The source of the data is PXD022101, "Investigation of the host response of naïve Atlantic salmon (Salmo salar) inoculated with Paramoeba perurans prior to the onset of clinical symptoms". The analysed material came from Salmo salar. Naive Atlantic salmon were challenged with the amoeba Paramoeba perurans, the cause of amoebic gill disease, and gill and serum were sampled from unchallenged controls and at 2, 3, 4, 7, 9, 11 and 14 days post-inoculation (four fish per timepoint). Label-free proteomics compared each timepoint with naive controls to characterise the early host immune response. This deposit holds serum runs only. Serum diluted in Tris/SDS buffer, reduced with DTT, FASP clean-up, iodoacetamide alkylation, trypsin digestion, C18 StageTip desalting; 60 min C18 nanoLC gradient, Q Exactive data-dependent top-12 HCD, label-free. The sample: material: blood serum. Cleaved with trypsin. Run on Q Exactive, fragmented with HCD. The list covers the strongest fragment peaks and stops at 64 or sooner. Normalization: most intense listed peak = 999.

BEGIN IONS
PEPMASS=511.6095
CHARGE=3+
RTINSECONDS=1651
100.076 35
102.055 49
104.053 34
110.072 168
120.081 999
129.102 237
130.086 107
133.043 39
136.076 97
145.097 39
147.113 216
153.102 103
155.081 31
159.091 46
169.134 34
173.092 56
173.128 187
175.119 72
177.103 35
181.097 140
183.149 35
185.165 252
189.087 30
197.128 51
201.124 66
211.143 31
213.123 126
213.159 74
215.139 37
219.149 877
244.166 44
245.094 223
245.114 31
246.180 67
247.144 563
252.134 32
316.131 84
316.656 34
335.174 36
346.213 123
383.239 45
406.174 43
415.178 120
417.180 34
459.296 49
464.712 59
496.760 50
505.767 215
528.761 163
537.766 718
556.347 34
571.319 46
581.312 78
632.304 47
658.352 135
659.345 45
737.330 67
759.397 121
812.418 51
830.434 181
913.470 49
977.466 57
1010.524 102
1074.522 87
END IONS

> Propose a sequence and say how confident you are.
VFVIPM[Oxidation]ATSTSHVK, probability 99%

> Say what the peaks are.
y1: 147.113
y2: 246.180
y3: 383.239
y5: 571.319
y6: 658.352
y7: 759.397
y8: 830.434
y9: 977.466
y10: 1074.522
y10²⁺: 537.766
b2: 247.144
b3: 346.213
b4: 459.296
b5: 556.347
y1-H2O: 129.102
y1-NH3: 130.086
y8-H2O: 812.418
y9-CH4SO: 913.470
y10-CH4SO: 1010.524
y10-CH4SO²⁺: 505.767
y10-H2O²⁺: 528.761
a2: 219.149
AT-CO internal: 145.097
AT-H2O internal: 155.081
AT internal: 173.092
IP-CO internal: 183.149
VI-CO internal: 185.165
TS internal: 189.087
IP internal: 211.143
VI internal: 213.159
PM[Oxidation] internal: 245.094
PM[Oxidation]A internal: 316.131
PM[Oxidation]AT internal: 417.180
Imm-M: 104.053
Imm-H: 110.072
Imm-F: 120.081

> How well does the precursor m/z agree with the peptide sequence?
m/z (calc) = 511.6096; error = -0.1 ppm.

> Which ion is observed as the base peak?
At m/z 120.081 the ion is Imm-F, which denotes the immonium ion of phenylalanine.